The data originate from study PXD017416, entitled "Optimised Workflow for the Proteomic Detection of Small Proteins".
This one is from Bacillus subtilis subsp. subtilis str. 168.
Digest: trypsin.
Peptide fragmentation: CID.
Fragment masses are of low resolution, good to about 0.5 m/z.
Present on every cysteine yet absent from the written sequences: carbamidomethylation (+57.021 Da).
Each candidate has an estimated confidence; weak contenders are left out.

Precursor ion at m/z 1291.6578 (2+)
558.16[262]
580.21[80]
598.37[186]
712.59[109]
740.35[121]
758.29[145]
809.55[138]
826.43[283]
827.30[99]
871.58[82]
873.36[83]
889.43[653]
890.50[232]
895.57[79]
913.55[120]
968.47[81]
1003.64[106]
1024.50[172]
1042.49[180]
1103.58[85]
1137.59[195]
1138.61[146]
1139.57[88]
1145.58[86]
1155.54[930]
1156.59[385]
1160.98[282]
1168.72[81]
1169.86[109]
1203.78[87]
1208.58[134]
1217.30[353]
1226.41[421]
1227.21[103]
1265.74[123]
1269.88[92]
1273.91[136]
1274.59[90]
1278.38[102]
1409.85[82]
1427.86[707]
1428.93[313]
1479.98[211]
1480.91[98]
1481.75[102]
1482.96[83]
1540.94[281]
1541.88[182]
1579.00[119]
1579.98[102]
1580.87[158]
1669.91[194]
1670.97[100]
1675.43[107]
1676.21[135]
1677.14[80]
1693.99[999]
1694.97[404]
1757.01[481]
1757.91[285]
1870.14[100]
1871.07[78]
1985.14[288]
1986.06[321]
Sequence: DPNTAVDISEIKPVTLPTDEDSIL (confidence 99%)
Backbone bonds with an ion: 11 of 23; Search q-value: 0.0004; Organism: Bacillus subtilis
Annotated peaks: b6 (598.37), b8-NH3 (809.55), b8 (826.43), b8 13C (827.30), y8 (889.43), y8 13C (890.50), b9-H2O (895.57), b9 (913.55), b10-H2O (1024.50), b10 (1042.49), y10 (1103.58), b11-H2O (1137.59), b11 (1155.54), b11 13C (1156.59), b22++ (1169.86), b23-H2O++ (1217.30), b23++ (1226.41), b12-H2O (1265.74), y13-H2O (1409.85), y13 (1427.86), y13 13C (1428.93), b14 (1479.98), b14 13C (1480.91), y14 (1540.94), y14 13C (1541.88), b15 (1580.87), y15 (1669.91), y15 13C (1670.97), b16 (1693.99), b16 13C (1694.97), y16 (1757.01), y16 13C (1757.91), y17 (1870.14), y17 13C (1871.07), y18 (1985.14), y18 13C (1986.06)